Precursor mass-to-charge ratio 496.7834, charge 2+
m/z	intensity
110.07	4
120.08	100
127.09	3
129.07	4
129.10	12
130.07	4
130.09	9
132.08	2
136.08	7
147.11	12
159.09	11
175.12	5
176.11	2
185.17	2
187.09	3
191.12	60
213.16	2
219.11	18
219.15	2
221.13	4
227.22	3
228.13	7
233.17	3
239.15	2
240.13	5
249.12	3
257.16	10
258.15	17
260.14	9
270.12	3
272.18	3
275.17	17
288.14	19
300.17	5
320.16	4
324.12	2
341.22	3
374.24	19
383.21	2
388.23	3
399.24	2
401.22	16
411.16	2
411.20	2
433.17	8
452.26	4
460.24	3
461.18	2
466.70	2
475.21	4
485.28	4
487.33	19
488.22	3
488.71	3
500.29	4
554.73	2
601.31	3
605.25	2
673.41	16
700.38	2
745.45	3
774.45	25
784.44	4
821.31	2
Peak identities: 147.11 (y1 +K); 275.17 (y2 +Q); 374.24 (y3 +V); 487.33 (y4 +L); 673.41 (y5 +W); 774.45 (y6 +T); 219.11 (b2 +AF); 320.16 (b3 +T); 129.10 (y1-H2O); 130.09 (y1-NH3); 257.16 (y2-H2O); 258.15 (y2-NH3); 452.26 (y7-H2O^2); 601.31 (b5-H2O); 700.38 (b6-H2O); 191.12 (a2); 185.17 (internal LV-CO); 213.16 (internal LV); 221.13 (internal FT-CO); 228.13 (internal VQ); 249.12 (internal FT); 260.14 (internal TW-CO); 270.12 (internal TW-H2O); 272.18 (internal WL-CO); 288.14 (internal TW); 300.17 (internal WL); 341.22 (internal LVQ); 383.21 (internal TWL-H2O); 399.24 (internal WLV); 401.22 (internal TWL); 500.29 (internal TWLV); 120.08 (imm. F); 159.09 (imm. W)
Interpretation: AFTWLVQK (high, 99%)
Modified residues: none
Molecular formula: C49H73N11O11
Calculated monoisotopic mass: 991.5491 Da
Precursor error: +3.2 ppm
Explained intensity: 82%
Backbone bonds with an ion: 6 of 7
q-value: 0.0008
Measured neutral mass: 991.552 Da
Residues whose order the peaks leave open: A1-F2

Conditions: The biological source of the sample is Danio rerio. The proteins underwent trypsin digestion. Fragmentation | HCD.